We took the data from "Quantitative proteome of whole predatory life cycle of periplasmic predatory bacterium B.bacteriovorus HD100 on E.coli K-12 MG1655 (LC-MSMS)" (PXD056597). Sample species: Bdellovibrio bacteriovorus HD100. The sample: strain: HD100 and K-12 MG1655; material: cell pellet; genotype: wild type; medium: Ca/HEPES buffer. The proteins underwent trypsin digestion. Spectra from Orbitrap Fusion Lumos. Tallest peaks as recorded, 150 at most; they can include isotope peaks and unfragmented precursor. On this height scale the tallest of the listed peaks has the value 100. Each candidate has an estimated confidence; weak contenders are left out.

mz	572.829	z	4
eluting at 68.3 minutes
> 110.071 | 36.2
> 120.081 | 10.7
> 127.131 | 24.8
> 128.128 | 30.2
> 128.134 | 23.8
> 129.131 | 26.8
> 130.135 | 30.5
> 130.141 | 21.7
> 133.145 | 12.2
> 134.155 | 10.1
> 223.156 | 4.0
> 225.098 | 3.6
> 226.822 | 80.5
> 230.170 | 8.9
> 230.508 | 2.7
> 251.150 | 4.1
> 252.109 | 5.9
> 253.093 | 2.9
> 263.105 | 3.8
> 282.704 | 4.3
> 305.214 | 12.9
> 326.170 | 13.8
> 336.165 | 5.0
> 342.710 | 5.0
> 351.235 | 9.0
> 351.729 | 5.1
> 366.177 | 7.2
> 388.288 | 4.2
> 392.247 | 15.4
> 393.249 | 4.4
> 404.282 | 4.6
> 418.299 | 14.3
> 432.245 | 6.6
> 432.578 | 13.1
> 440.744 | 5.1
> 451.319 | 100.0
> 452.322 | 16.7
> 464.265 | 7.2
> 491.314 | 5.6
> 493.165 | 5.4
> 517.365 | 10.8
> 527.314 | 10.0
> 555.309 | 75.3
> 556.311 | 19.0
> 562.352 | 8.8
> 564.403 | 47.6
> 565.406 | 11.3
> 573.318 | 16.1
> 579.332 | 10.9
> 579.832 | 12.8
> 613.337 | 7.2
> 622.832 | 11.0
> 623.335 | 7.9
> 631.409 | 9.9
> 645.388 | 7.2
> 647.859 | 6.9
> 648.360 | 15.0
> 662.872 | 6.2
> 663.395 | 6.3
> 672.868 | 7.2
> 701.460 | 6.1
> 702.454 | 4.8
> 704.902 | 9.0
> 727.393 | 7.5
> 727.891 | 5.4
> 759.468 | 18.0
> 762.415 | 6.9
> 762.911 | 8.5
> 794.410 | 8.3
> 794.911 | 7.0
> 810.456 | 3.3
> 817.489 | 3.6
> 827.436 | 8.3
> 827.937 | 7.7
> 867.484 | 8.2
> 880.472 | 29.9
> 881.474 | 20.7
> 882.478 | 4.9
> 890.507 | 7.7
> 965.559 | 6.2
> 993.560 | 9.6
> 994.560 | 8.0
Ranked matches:
1. (tmtpro)-LVNAGMPTHVEAEALK(tmtpro)	99%
Modifications: a TMTpro tag on the N-terminus and a TMTpro tag on K16
Elemental formula: C89[13C]14H172N22[15N]4O29S
Cleavages seen: 12 of 15
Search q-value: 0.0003
Organism: Bdellovibrio bacteriovorus
Residues whose order the peaks leave open: A4-G5, P7-H9
Peaks accounted for: 451.319: y1 +K(tmtpro), 564.403: y2 +L, 282.704: y2++, 418.299: b1 +(tmtpro)-L, 517.365: b2 +V, 631.409: b3 +N, 759.468: b5 +AG, 890.507: b6 +M, 613.337: b9++ +PTH, 662.872: b10++ +V, 727.393: b11++ +E, 762.911: b12++ +A, 827.436: b13++ +E, 336.165: internal-PTH, 366.177: internal-HVE, 110.071: H immonium, 305.214: tag ion, 127.131: reporter ion, 128.128: reporter ion, 128.134: reporter ion, 129.131: reporter ion, 130.135: reporter ion, 130.141: reporter ion, 133.145: reporter ion, 134.155: reporter ion, 452.322: y1 13C, 565.406: y2 13C, 727.891: b11++ 13C, 827.937: b13++ 13C